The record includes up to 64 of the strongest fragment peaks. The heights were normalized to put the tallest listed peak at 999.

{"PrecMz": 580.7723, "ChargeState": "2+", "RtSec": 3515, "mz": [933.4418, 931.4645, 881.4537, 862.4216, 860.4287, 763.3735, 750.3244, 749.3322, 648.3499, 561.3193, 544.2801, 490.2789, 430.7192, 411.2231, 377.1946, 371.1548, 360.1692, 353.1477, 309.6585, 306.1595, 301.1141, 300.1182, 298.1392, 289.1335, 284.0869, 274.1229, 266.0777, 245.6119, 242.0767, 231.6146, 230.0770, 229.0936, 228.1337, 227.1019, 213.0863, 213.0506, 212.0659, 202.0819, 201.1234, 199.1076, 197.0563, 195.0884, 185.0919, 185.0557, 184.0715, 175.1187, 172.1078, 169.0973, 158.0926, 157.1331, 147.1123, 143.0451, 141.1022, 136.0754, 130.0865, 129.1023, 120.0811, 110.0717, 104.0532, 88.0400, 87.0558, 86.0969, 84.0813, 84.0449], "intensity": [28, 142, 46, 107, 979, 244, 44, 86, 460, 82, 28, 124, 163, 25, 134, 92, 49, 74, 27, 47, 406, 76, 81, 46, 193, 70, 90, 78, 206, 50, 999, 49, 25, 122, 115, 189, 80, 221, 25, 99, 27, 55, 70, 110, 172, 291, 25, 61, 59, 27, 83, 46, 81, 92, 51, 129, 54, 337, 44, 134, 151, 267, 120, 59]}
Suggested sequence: NDAPDSAIAMR
Certainty: 99%
PTMs: none
Calculated mass: 1159.5292 Da
Intensity explained: 69%
Protein match: CBM20 domain-containing protein (GLYMA_10G298000, A0A0R0I7Q2)
Protein positions: 502-512
Organism: Glycine max
Residues whose order the peaks leave open: N1-D2
Peak labels: {"immonium L/I": 86.0969, "a1": 87.0558, "immonium D": 88.0400, "immonium M": 104.0532, "int. AP-CO": 141.1022, "y1-NH3": 158.0926, "int. AP": 169.0973, "y1": 175.1187, "int. PD-CO": 185.0919, "a2": 202.0819, "b2-H2O": 212.0659, "b2-NH3": 213.0506, "int. PD": 213.0863, "b2": 230.0770, "b3-NH3": 284.0869, "y2-NH3": 289.1335, "int. PDS": 300.1182, "b3": 301.1141, "y2": 306.1595, "y3-NH3": 360.1692, "int. APDS": 371.1548, "y3": 377.1946, "y8 2+": 430.7192, "y4": 490.2789, "y5": 561.3193, "y6": 648.3499, "y7": 763.3735, "y8": 860.4287, "y9": 931.4645}

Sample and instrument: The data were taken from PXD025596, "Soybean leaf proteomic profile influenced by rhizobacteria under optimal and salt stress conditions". The sample analysed here came from Glycine max. Sample details: material: leaf; setting: growth chamber, vermiculite; time: 28 days after planting. The proteins were cleaved with trypsin. Instrument for these spectra: Q Exactive HF.